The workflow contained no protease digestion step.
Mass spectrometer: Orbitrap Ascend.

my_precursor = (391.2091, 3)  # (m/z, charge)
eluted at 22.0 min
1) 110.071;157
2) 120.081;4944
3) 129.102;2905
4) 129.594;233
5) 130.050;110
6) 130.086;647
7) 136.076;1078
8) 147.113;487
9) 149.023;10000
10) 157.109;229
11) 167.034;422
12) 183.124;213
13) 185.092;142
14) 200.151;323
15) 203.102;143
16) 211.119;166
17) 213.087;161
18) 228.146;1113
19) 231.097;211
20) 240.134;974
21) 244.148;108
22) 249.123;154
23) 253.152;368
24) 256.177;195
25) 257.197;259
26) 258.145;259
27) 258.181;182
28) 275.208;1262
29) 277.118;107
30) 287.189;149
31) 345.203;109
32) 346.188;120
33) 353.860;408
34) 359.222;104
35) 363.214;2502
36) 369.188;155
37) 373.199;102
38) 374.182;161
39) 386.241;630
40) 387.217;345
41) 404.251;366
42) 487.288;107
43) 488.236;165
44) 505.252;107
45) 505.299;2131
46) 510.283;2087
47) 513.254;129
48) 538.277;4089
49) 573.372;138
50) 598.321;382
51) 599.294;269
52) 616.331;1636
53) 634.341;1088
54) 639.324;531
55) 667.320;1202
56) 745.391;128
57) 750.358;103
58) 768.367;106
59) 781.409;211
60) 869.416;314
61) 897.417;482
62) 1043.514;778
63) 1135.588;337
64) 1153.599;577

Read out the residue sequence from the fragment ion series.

The precursor appears at m/z 391.2091 with charge 3+; its neutral mass is 1170.605 Da.

y ladder, read from the C-terminal end, beginning with water plus a proton (19.018):
y1 147.113: +128.095 = K
y2 275.208: +128.095 = K
y3 404.251: +129.043 = E
y4 505.299: +101.048 = T
y5 634.341: +129.042 = E
y6 781.409: +147.068 = F
Going from the last y ion to the whole peptide (MH+): 390.20 = a stretch that the mass alone does not identify

Beginning at a proton (1.007), read the b ions from the N-terminus:
b2 228.146: +227.139 = perhaps A + R, or L/I + N, or Q + V (order unknown)
b4 538.277: +310.131 = perhaps F + Y (order unknown)
b5 667.320: +129.043 = E
b6 768.367: +101.047 = T
b7 897.417: +129.050 = E
Delta (MH+ - H2O - last b): 256.19 = maybe K + K

Between the cleavages of b 228.146 and y 781.409, by the precursor mass: 163.07 = Y

These singly charged ions give only part of the sequence: [227.139 Da]YFETEKK.

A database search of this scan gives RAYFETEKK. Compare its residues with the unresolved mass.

The gap of 227.139 is RA, calculated 227.138.
The whole peptide comes to 1170.603 Da, against 1170.605 measured.

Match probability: 0.99
What each peak is: 120.08 = imm. F; 538.28 = b4; 129.10 = y1-18; 363.21 = a3; 505.30 = y4; 510.28 = a4; 616.33 = y5-18; 275.21 = y2; 667.32 = b5; 228.15 = b2; 634.34 = y5; 136.08 = imm. Y; 240.13 = int. EK-18; 130.09 = y1-17; 386.24 = y3-18; 639.32 = a5; 147.11 = y1; 897.42 = b7; 253.15 = y4^2; 404.25 = y3; 200.15 = a2; 869.42 = a7; 257.20 = y2-18; 258.15 = int. EK; 129.59 = y2-17^2; 231.10 = int. ET; 781.41 = y6; 258.18 = y2-17; 211.12 = b2-17; 488.24 = int. ETEK; 374.18 = b3-17; 213.09 = int. ET-18; 249.12 = int. FE-28; 203.10 = int. ET-28; 513.25 = b8^2; 244.15 = y4-18^2; 277.12 = int. FE; 487.29 = y4-18; 768.37 = b6; 750.36 = b6-18; 373.20 = b3-18